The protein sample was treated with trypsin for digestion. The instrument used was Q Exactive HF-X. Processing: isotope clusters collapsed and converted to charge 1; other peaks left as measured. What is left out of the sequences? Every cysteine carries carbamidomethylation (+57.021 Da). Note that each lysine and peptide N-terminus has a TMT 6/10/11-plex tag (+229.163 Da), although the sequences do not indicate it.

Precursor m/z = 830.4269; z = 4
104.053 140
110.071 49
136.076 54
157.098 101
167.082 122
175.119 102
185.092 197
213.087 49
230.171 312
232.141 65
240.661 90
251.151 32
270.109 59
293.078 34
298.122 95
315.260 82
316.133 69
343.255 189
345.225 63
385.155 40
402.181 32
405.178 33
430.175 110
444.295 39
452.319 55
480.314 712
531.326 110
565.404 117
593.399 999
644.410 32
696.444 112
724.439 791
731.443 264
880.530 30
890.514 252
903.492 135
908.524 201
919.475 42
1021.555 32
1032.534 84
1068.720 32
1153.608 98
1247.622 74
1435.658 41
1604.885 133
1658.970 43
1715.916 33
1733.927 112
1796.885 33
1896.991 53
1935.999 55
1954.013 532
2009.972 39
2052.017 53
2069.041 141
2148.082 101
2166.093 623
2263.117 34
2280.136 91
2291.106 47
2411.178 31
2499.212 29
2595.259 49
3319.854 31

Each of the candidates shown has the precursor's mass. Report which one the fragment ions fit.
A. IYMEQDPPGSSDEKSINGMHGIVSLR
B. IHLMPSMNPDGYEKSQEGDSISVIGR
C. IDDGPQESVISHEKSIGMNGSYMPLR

B
How many b and y ions match? 3 for A, 26 for B and 2 for C.

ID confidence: 0.99
Peak assignments: immonium M = 104.053, immonium H = 110.071, immonium Y = 136.076, int(PS-CO) = 157.098, int(PS-H2O) = 167.082, y1 = 175.119, int(PS) = 185.092, int(PD) = 213.087, whole tag = 230.171, y2 = 232.141, b2^2+ = 240.661, int(HL) = 251.151, int(PDG) = 270.109, int(MPS-H2O) = 298.122, a1 = 315.260, int(MPS) = 316.133, b1 = 343.255, y3 = 345.225, int(PSMN) = 430.175, y4 = 444.295, a2 = 452.319, b2 = 480.314, y5 = 531.326, a3 = 565.404, b3 = 593.399, y6 = 644.410, a4 = 696.444, b4 = 724.439, y7 = 731.443, a6 = 880.530, b6-H2O = 890.514, y9 = 903.492, b6 = 908.524, int(PDGYEK) = 919.475, b7-H2O = 1021.555, y10 = 1032.534, b8 = 1153.608, y12 = 1247.622, y13 = 1604.885, y14-H2O = 1715.916, y14 = 1733.927, y15 = 1896.991, y16-H2O = 1935.999, y16 = 1954.013, y17-NH3 = 2052.017, y17 = 2069.041, y18-H2O = 2148.082, y18 = 2166.093, y19-NH3 = 2263.117, y19 = 2280.136, y20 = 2411.178, y22 = 2595.259